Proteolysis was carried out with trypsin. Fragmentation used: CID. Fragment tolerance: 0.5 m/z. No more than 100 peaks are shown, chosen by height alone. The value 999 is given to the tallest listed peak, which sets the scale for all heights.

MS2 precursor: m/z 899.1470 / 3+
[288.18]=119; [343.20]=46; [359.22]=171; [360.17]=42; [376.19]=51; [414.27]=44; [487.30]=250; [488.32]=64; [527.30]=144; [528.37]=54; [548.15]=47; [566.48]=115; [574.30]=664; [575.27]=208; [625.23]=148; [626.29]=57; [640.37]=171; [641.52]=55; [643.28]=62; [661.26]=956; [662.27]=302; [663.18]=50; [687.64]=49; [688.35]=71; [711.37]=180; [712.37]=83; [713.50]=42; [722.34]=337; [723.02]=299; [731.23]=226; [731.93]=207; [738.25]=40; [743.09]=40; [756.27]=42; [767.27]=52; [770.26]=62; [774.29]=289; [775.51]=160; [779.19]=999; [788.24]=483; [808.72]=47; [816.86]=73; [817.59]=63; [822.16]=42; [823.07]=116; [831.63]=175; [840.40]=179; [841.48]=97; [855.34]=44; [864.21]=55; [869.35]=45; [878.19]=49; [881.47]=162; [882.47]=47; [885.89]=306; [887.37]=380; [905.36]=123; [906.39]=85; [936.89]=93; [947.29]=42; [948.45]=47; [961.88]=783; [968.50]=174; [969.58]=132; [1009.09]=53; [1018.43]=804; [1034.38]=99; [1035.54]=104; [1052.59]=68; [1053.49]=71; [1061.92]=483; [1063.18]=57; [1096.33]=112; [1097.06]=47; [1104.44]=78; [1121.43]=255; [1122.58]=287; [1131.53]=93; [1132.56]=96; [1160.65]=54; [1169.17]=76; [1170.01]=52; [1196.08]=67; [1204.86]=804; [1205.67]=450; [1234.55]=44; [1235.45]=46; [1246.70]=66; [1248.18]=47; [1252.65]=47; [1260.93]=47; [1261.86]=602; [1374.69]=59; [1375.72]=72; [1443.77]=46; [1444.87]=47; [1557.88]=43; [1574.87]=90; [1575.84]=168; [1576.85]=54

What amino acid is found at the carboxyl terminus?
R, arginine.

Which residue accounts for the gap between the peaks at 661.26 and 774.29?
The spacing comes out at 113.03. That corresponds to leucine or isoleucine (L/I), residue mass 113.08.

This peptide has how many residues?
It has 22 residues.

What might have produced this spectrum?
(+229.16)-LAILAEQYDQSISEMLSSQALR
Probability: 99%

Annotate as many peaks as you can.
y6 661.26
b16²⁺ 1018.43
b20²⁺ 1204.86
b15²⁺ 961.88
y5 574.30
b17²⁺ 1061.92
b12²⁺ 788.24
y8-H2O or b14-H2O²⁺ 887.37
b11-H2O²⁺ 722.34
y6 iso1 662.27
y7 774.29
y10 1121.43
y4 487.30
b11²⁺ 731.23
y5 iso1 575.27
b5 711.37
b6 840.40
b13²⁺ 831.63
b7 968.50
y3 359.22
b4 640.37
b3 527.30
b7 iso1 969.58
y8 905.36
y2 288.18
y9 1034.38
b6 iso1 841.48
y20-H2O²⁺ 1132.56
b8 1131.53
b12 1574.87
y8 iso1 906.39
b5 iso1 712.37
y10-NH3 1104.44
b19²⁺ 1169.17
b9 1246.70
y4 iso1 488.32
y6-H2O 643.28
b10 1374.69
y15²⁺ 864.21
b4 iso1 641.52
b3 iso1 528.37
b1 343.20
b2 414.27
y11 1234.55
y15-H2O²⁺ 855.34
y3 iso1 360.17
y7-H2O 756.27

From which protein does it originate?
Isoform 2 of Serine/threonine-protein kinase TAO2 (TAOK2, Q9UL54-2), residues 796 to 817.

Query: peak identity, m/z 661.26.
m/z 661.26 corresponds to y6, i.e. the last 6 residues (SSQALR), charge 1+.

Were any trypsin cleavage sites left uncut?
No site was missed.

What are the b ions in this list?
b1, b2, b3, b4, b5, b6, b7, b8, b9, b10, b11, b12, b13, b15, b16, b17, b19 and b20.